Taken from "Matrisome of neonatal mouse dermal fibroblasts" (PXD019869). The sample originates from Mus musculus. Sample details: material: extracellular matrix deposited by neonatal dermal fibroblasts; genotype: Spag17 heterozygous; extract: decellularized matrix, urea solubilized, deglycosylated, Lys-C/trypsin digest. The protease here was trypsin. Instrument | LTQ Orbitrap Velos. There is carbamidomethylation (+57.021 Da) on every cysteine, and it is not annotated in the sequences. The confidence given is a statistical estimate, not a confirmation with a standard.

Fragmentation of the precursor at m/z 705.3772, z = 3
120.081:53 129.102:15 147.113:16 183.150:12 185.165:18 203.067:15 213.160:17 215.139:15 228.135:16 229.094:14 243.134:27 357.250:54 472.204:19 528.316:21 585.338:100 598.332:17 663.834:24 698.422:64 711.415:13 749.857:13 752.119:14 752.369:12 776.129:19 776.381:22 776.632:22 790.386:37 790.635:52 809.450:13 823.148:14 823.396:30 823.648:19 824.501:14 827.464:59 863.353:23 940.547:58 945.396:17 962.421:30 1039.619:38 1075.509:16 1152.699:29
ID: SDFN[Deamidated]GLNNVLVIELGGNPLK
Confidence: 75%
Other contenders: SDFNGLN[Deamidated]NVLVIELGGNPLK - 10%; SDFNGLNN[Deamidated]VLVIELGGNPLK - 5%
The doubt is over which residue is modified.
Source protein: Decorin (Dcn, P28654); Position in protein: 163-182; Protein's organism: Mus musculus; Precursor neutral mass: 2113.110 Da
Peak labels (top candidate):
120.081	imm F
129.102	y1-H2O
147.113	y1
185.165	internal VL-CO
203.067	b2
213.160	internal VL
215.139	internal IE-CO
228.135	internal LN
229.094	internal NN
243.134	internal IE
357.250	y3
528.316	y5
585.338	y6
698.422	y7
809.450	y8-H2O
827.464	y8
863.353	b8
940.547	y9
945.396	b9-NH3
962.421	b9
1039.619	y10
1075.509	b10
1152.699	y11